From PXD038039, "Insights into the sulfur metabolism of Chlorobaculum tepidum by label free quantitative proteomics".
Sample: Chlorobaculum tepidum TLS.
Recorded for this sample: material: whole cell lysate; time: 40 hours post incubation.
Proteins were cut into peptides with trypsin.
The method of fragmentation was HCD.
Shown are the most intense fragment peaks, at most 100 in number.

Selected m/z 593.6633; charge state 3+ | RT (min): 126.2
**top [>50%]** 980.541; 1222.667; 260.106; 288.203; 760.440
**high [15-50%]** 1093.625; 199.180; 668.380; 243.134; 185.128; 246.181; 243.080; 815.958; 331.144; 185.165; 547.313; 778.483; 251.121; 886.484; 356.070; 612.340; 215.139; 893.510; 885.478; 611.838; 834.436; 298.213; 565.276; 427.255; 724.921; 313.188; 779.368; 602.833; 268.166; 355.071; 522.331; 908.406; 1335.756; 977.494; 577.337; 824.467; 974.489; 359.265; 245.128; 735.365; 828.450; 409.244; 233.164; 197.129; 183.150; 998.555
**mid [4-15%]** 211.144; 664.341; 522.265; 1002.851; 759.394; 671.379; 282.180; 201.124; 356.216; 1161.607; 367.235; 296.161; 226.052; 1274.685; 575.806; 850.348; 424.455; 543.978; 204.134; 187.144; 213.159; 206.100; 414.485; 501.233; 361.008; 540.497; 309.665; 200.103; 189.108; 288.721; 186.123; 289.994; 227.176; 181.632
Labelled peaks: 246.18 = y2 +VK | 359.27 = y3 +L | 522.33 = y4 +Y | 778.48 = y6 +KQ | 893.51 = y7 +D | 980.54 = y8 +S | 1093.63 = y9 +I | 547.31 = y9++ | 1222.67 = y10 +E | 611.84 = y10++ | 1335.76 = y11 +I | 668.38 = y11++ | 724.92 = y12++ +L | 760.44 = y13++ +A | 824.47 = y14++ +Q | 260.11 = b2 +MQ | 331.14 = b3 +A | 602.83 = y10-H2O++ | 815.96 = y14-NH3++ | 243.08 = b2-NH3 | 185.13 = AL internal | 185.17 = LV-CO internal | 199.18 = LI-CO internal | 200.10 = QA internal | 201.12 = IS internal | 213.16 = LV internal | 215.14 = IE-CO internal | 227.18 = LI internal | 243.13 = IE internal | 298.21 = ALI internal | 313.19 = QAL internal | 356.22 = LIE internal | 427.26 = ALIE internal | 612.34 = y10++ isotope
Potential peptides:
1) MQALIEISDKQYLVK | 99%
PTMs: none; Elemental formula: C80H135N19O24S; Calculated mass: 1777.9648 Da; Precursor error: +1.8 ppm; Backbone bonds with an ion: 12 of 14; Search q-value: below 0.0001; Observed mass: 1777.968 Da; Order not fixed by the main ion series: K10-Q11, V14-K15